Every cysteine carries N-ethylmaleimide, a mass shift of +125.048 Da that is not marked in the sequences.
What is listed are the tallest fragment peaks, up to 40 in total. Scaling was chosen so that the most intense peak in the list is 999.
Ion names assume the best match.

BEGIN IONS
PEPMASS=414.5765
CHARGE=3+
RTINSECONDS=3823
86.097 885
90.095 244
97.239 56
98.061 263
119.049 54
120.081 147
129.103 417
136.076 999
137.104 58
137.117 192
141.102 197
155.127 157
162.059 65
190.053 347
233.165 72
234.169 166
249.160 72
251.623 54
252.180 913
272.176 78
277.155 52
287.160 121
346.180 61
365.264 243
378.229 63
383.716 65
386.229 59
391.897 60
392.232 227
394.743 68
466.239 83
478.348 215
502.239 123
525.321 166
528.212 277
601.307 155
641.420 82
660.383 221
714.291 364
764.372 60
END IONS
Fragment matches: imm. Y at 136.076, y2 at 252.180, imm. L/I at 86.097, y3 at 365.264, y4 at 478.348, y1-H2O at 137.117, y2-H2O at 234.169, y1 at 155.127, b5 at 601.307, b4 at 502.239, internal YL-CO at 249.160, b6 at 764.372, b4++ at 251.623, internal YL at 277.155
Likeliest peptide: YK[+8.0142]SDVYLLPK[+8.0142] - confident
Mods: a heavy SILAC label on K2 and a heavy SILAC label on K10; Chemical formula: C47[13C]12H92N8[15N]4O16; Calculated mass: 1240.7038 Da; Error: +3.1 ppm; Explained intensity: 52%; Bonds covered: 6 of 9; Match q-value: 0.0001; Precursor neutral mass: 1240.708 Da; Stretches of unproven order: Y1-D4

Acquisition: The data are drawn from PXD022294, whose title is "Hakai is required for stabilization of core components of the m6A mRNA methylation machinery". The origin of the sample is Drosophila melanogaster. The sample: strain: S2R+; material: cells; silac mix: Hakai knockdown (heavy) vs lacZ control knockdown (light), forward. Digested with trypsin. Acquired on Q Exactive Plus with HCD.